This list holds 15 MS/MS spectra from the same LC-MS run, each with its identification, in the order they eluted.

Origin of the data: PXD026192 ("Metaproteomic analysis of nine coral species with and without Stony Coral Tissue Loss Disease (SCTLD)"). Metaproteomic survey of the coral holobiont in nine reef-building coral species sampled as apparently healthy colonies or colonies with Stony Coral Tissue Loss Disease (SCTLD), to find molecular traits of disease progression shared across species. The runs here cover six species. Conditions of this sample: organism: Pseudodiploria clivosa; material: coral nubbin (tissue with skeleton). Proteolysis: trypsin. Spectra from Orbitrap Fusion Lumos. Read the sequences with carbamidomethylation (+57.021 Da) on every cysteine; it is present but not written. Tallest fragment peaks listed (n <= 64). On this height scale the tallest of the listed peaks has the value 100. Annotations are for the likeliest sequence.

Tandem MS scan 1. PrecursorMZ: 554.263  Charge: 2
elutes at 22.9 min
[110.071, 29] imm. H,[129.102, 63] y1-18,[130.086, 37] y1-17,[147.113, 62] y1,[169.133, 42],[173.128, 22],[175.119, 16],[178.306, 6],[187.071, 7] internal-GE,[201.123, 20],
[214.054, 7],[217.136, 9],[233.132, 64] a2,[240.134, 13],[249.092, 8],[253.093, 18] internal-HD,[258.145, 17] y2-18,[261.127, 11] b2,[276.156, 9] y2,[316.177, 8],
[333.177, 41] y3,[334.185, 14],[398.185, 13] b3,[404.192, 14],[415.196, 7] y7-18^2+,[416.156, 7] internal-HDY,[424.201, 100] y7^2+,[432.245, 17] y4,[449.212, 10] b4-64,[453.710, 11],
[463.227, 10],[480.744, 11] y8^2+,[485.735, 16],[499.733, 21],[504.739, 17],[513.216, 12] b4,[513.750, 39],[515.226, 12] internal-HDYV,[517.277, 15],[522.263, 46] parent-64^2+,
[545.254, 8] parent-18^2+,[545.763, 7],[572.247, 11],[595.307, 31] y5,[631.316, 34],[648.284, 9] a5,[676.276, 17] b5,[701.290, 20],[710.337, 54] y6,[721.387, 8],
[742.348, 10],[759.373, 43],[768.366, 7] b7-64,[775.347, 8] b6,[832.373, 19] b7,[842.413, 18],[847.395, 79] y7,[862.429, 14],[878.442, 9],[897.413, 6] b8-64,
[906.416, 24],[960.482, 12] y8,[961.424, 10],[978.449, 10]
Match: M[Oxidation]LHDYVGEK
How sure: very strong, 99%
Runners-up: none found

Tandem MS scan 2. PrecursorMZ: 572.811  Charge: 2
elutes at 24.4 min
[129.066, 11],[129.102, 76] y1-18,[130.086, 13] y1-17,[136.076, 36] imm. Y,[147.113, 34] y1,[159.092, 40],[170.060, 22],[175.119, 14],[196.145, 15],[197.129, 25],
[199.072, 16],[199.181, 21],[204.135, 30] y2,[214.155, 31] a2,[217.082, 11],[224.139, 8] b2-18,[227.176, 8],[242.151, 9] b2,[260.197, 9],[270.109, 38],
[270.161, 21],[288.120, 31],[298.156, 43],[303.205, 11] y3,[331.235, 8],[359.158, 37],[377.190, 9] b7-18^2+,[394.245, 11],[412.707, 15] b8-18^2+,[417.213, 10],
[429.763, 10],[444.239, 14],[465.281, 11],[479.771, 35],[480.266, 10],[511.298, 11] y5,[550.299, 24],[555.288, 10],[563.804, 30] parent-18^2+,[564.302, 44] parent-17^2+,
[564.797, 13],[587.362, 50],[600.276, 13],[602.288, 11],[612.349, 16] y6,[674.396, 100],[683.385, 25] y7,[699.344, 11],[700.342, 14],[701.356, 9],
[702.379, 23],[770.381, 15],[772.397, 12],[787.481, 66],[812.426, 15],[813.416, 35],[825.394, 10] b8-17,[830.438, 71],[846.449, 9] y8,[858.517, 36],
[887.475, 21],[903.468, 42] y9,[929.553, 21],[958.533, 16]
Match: QLGYATHAVGK
How sure: very strong, 99%
Runners-up: none found

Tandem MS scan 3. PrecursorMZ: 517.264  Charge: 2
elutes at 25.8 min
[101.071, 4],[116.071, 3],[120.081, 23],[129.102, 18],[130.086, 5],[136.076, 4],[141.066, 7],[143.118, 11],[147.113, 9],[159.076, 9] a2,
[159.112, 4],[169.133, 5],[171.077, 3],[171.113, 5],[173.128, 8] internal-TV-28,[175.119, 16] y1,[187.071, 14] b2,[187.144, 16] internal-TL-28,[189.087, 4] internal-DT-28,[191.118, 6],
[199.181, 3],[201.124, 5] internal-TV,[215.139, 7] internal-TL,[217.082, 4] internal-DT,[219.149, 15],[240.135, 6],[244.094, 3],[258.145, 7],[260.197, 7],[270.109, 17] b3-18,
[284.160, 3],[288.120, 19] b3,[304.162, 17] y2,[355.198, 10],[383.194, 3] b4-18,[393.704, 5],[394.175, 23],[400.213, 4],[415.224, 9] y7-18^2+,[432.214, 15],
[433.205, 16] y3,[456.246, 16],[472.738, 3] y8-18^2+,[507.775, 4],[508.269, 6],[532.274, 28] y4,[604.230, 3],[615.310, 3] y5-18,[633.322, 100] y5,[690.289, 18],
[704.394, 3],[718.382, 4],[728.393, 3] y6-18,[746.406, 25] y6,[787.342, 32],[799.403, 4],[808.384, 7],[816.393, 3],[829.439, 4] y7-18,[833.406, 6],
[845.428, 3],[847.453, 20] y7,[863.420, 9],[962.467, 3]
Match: ADTLTVEER
How sure: very strong, 99%
Runners-up: none found

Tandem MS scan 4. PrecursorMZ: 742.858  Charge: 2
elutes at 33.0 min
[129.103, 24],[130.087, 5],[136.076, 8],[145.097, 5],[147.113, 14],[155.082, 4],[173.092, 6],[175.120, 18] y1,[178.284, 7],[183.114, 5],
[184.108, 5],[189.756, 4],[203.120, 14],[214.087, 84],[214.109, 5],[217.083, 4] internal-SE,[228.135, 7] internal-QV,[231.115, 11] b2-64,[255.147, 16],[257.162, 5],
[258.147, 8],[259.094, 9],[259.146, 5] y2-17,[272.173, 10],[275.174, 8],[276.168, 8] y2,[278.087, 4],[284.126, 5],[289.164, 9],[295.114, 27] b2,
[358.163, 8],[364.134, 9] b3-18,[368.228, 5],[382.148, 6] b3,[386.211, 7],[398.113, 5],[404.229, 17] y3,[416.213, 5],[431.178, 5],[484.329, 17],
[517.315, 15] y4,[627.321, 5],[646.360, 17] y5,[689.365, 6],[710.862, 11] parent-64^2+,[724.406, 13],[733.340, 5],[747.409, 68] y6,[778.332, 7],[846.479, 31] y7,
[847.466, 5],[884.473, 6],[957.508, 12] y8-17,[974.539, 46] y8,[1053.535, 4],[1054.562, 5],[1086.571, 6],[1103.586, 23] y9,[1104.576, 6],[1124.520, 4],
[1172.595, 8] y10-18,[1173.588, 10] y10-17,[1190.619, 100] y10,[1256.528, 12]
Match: FM[Oxidation]SEQVTEIQTR
How sure: very strong, 99%
Runners-up: none found

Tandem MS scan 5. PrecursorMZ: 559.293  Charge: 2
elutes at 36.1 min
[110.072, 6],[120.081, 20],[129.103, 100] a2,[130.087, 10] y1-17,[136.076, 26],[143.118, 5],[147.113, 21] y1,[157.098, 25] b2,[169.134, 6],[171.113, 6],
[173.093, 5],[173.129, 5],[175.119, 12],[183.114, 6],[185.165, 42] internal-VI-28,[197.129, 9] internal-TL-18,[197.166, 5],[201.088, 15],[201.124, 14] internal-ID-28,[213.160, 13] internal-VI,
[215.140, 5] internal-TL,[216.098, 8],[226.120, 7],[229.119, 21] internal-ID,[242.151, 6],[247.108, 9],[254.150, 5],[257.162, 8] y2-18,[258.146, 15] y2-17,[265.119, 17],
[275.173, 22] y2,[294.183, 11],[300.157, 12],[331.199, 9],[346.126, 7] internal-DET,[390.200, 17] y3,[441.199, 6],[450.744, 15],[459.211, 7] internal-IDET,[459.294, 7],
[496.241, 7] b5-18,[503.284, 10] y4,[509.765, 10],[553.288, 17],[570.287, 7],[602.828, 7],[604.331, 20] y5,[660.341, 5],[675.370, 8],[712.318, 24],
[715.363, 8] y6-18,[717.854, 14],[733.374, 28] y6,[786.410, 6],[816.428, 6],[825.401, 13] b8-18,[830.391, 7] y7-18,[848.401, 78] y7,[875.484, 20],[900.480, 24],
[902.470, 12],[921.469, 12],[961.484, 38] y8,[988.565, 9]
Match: GVIDETLDQK
How sure: very strong, 99%
Runners-up: none found

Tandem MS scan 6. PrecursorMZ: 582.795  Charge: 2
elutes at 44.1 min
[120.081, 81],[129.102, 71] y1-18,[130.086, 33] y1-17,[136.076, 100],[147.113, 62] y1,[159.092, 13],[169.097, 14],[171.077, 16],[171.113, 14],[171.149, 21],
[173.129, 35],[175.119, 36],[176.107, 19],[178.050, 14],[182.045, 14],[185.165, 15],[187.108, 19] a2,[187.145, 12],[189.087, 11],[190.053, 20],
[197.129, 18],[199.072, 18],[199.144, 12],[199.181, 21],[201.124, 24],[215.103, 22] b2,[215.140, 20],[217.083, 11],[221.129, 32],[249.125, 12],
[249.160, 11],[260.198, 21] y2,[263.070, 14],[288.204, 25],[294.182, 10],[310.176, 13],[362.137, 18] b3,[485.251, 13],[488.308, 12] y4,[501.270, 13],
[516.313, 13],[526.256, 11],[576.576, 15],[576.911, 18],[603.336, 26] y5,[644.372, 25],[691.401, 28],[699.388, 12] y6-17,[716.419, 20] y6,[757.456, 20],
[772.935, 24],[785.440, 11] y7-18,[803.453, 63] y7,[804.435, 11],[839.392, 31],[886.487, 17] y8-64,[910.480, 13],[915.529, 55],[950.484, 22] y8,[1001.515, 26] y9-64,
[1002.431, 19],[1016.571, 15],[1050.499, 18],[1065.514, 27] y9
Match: VDM[Oxidation]SLDDIIK
How sure: very strong, 99%
Runners-up: none found

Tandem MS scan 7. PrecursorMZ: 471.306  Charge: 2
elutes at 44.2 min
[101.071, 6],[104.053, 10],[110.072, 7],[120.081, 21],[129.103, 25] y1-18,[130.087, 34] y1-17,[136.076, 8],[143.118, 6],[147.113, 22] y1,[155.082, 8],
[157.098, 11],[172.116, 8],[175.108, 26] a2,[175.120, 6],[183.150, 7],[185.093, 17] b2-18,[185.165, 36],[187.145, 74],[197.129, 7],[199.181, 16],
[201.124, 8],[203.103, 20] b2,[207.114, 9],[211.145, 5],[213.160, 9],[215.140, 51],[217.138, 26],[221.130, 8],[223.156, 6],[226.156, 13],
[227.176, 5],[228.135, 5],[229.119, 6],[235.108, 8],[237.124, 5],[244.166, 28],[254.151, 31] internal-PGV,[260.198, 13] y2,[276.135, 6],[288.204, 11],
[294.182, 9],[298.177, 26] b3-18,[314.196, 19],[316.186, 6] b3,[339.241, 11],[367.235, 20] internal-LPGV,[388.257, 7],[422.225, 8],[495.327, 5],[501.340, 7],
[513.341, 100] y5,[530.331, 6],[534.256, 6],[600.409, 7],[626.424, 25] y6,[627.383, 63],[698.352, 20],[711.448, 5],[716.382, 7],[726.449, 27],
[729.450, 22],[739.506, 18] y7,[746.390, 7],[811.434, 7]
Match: TTLLPGVLK
How sure: very strong, 99%
Runners-up: none found

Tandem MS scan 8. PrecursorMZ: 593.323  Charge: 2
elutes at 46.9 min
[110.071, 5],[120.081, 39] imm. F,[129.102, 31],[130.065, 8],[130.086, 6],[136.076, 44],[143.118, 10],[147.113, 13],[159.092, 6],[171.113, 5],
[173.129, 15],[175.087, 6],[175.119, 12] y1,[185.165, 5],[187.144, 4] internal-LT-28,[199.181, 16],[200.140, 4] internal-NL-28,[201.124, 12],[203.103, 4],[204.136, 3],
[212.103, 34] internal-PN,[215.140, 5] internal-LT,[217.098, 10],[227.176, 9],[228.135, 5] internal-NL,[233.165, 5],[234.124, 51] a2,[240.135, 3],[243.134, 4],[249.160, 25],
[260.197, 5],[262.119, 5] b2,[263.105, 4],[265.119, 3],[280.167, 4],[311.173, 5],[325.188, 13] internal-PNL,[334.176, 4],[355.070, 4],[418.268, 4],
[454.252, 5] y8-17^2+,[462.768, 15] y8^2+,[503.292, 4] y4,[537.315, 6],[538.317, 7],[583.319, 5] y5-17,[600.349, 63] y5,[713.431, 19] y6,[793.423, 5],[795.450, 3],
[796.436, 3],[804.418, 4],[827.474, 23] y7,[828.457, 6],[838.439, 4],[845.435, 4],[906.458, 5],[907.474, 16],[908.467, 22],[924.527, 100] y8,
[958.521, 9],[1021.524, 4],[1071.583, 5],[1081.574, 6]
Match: NFPNLPNLTR
How sure: very strong, 99%
Runners-up: none found

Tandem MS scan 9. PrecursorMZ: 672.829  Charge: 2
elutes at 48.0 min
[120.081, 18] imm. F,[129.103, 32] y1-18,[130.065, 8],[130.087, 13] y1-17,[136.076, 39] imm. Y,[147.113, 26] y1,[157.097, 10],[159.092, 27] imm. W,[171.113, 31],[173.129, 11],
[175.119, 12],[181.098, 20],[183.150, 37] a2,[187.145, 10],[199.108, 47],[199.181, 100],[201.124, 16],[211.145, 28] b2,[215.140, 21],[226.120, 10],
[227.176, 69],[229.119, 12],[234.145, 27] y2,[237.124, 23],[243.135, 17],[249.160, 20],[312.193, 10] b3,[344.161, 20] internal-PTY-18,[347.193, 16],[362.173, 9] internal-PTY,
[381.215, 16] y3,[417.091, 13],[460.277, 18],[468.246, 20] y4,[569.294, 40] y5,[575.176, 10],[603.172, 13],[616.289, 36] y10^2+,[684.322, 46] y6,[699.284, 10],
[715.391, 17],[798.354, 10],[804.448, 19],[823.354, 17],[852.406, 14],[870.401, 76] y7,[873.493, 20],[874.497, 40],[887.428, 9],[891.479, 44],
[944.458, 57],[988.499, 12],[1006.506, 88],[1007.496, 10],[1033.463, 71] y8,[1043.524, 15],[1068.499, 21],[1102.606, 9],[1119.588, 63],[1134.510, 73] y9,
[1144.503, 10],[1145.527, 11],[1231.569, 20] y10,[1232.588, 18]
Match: LPTYWDTSFSK
How sure: very strong, 99%
Runners-up: none found

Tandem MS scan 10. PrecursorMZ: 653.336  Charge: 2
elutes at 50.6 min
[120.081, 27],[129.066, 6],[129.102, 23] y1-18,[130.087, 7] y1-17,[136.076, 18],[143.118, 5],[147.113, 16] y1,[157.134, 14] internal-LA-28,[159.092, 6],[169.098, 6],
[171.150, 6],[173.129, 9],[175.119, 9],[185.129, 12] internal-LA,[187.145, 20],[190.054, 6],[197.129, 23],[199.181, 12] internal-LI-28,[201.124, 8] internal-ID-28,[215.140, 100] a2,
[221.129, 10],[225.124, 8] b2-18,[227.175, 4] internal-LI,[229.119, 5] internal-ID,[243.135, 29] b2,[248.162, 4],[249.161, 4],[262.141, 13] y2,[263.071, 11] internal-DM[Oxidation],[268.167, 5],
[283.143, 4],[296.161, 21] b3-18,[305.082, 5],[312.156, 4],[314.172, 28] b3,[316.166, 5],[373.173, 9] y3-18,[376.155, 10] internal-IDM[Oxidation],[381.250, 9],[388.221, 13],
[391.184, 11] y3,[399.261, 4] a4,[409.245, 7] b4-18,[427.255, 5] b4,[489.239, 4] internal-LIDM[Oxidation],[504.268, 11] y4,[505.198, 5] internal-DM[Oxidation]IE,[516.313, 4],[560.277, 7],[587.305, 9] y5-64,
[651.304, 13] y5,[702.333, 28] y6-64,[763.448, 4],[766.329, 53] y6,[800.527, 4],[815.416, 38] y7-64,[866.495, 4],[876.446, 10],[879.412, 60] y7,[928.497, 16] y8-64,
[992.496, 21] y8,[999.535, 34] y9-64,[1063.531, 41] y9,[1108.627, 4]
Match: ELALIDM[Oxidation]IEDK
How sure: very strong, 99%
Runners-up: none found

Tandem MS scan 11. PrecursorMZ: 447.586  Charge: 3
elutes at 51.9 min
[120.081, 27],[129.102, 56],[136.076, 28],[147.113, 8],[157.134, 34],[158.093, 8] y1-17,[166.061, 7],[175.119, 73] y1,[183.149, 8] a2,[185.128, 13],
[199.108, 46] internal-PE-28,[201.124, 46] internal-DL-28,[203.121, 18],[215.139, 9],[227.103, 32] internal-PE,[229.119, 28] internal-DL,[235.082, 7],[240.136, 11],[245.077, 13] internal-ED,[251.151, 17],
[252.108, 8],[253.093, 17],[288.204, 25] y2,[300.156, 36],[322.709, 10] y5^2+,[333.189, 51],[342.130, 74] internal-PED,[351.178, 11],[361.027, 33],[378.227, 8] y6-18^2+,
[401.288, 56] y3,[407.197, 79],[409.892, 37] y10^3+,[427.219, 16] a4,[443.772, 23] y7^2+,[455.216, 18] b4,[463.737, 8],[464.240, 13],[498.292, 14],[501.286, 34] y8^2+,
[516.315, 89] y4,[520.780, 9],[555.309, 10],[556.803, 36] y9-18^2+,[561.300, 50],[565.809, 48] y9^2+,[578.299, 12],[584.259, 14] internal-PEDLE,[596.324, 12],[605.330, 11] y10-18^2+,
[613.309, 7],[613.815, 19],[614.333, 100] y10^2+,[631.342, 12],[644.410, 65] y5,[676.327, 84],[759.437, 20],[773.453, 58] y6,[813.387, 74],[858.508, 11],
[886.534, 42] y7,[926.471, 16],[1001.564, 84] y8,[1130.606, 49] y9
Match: LPEDLEKDLLR
How sure: very strong, 99%
Runners-up: none found

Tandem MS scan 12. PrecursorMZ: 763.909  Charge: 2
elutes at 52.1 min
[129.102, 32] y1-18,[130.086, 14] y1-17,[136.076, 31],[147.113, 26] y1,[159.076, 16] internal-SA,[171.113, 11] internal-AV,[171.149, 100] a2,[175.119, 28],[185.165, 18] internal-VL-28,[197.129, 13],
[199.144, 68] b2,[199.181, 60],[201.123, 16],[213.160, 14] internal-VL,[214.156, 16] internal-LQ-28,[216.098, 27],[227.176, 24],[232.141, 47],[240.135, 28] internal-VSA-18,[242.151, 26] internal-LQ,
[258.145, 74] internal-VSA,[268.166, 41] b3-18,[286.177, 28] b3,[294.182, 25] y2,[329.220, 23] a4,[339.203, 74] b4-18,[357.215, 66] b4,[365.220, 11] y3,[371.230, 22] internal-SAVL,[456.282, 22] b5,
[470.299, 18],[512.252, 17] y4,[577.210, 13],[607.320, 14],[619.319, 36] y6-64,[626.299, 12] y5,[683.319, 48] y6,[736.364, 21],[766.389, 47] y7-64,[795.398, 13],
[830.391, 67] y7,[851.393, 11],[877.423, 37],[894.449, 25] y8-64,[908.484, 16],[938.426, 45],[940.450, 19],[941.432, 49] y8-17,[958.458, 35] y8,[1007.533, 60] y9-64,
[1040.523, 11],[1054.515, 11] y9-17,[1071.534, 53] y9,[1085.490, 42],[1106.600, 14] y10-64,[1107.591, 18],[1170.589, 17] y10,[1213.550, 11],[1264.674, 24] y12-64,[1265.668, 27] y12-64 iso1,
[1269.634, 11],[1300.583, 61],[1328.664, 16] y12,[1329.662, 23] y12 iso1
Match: VVSAVLQFGNM[Oxidation]AFK
How sure: very strong, 99%
Runners-up: none found

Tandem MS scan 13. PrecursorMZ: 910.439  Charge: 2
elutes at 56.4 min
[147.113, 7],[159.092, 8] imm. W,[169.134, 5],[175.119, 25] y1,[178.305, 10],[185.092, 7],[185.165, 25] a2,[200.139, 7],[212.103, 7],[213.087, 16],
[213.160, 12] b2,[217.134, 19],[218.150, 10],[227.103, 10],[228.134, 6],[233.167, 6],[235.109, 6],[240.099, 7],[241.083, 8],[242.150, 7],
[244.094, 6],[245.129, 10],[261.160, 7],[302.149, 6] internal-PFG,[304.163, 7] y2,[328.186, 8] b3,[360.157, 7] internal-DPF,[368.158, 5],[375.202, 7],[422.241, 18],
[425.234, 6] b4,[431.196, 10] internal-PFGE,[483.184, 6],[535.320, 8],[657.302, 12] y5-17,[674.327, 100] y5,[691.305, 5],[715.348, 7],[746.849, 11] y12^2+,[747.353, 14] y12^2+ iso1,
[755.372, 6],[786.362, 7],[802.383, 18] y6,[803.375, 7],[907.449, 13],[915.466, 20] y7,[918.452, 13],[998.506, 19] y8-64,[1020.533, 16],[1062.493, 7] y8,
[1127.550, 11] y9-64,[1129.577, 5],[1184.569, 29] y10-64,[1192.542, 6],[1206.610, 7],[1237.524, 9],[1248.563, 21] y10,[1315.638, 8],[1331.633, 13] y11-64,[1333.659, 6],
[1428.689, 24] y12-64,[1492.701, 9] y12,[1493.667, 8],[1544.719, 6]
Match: LVDPFGEM[Oxidation]LQPSWER
How sure: very strong, 99%
Runners-up: none found

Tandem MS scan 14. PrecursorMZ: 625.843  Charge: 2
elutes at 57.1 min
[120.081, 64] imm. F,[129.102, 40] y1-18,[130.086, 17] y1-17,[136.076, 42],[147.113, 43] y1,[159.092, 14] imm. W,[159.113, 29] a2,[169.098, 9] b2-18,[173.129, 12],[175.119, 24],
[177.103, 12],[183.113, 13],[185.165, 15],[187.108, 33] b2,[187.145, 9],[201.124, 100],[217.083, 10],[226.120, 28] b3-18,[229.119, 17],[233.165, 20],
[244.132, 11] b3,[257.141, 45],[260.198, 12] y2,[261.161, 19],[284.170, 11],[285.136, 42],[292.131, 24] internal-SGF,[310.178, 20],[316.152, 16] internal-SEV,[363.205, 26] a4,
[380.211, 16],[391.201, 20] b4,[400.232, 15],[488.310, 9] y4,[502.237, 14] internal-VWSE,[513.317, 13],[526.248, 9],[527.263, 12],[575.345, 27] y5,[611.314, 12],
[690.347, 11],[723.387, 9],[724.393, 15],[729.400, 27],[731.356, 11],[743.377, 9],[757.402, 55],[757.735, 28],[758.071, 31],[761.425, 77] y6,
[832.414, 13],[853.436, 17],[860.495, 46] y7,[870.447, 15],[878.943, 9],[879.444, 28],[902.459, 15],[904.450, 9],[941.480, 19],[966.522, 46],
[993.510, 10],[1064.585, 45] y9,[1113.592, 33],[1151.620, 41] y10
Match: VSGFVWSEVLK
How sure: very strong, 99%
Runners-up: none found

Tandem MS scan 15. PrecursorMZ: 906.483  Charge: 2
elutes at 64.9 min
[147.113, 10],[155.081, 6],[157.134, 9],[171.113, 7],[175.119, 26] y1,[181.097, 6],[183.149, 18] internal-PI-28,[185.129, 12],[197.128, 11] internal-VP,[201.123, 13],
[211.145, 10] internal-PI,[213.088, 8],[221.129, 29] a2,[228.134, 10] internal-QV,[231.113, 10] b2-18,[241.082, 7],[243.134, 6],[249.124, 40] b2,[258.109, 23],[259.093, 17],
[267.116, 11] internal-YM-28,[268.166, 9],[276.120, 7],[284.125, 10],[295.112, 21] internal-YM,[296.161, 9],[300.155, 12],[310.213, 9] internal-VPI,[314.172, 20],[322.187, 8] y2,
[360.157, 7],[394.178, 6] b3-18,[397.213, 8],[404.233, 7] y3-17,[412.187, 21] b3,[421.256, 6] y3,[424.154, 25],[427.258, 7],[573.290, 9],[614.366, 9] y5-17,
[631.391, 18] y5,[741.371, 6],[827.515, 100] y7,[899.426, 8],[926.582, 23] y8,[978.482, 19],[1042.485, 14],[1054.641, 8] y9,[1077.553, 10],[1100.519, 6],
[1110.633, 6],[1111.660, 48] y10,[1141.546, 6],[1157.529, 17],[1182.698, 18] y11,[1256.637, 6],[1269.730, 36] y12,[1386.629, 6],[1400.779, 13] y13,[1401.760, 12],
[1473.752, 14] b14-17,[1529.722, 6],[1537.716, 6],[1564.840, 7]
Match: TFYMSAGQVPVPIVFR
How sure: very strong, 99%
Runners-up: none found